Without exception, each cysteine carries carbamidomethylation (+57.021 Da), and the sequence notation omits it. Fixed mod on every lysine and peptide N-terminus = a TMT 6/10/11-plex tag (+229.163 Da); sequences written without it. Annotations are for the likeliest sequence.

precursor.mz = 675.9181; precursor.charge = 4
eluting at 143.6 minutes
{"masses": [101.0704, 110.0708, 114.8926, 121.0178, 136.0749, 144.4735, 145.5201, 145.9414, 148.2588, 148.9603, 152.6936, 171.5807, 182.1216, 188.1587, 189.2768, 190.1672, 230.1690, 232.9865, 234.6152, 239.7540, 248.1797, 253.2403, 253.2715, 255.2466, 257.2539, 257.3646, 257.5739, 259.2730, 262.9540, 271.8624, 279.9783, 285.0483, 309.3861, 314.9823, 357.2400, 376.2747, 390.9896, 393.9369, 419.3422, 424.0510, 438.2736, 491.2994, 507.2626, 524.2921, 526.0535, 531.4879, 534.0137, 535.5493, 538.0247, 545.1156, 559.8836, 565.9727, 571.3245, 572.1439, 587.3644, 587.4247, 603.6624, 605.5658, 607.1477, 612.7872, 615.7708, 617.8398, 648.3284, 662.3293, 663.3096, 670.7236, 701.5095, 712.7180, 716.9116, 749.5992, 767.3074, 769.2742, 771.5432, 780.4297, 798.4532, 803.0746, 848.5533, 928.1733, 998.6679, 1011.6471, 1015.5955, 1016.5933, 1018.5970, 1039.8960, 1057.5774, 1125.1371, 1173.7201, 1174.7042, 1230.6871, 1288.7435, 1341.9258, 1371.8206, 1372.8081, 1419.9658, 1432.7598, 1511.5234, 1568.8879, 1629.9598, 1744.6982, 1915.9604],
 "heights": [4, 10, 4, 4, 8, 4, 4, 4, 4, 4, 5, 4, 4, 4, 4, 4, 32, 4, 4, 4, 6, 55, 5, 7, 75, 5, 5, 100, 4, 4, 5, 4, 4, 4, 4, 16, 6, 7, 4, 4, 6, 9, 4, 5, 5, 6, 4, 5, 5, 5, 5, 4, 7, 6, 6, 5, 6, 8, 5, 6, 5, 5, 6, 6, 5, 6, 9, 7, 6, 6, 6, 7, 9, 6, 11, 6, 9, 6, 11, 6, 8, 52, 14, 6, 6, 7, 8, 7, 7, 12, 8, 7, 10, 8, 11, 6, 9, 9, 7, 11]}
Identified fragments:
y1 376.2747
y2 491.2994
y3 848.5533
y6 1173.7201
y6²⁺ 587.3644
y7 1288.7435
b1 587.4247
b3 771.5432
b5 998.6679
imm Q 101.0704
cleaved tag 230.1690
Sequences that fit:
1) KLAVQLGMLDPVEKDK [0.90]
Elemental formula: C111[13C]16H218N24[15N]4O32S
Theoretical neutral mass: 2699.6431 Da
Explained intensity: 14%
Cleavages seen: 8 of 15
Protein match: Peroxiredoxin 6, 1-Cys peroxiredoxin (MGAL_10B004040, A0A8B6FA66)
Residues whose order the peaks leave open: L2-A3, V4-Q5, L6-L9, P11-E13

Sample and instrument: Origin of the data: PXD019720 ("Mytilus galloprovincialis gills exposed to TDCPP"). Sample species: Mytilus galloprovincialis. Conditions of this sample: run type: fraction series; material: gills; mixed conditions: control, solvent control (acetone) and TDCPP 10 µg/L at 7 and 28 days; extract: high pH reversed-phase peptide fraction; fraction: fraction 8. Digestion of the proteins employed trypsin. Mass spectrometer used: LTQ Orbitrap Elite.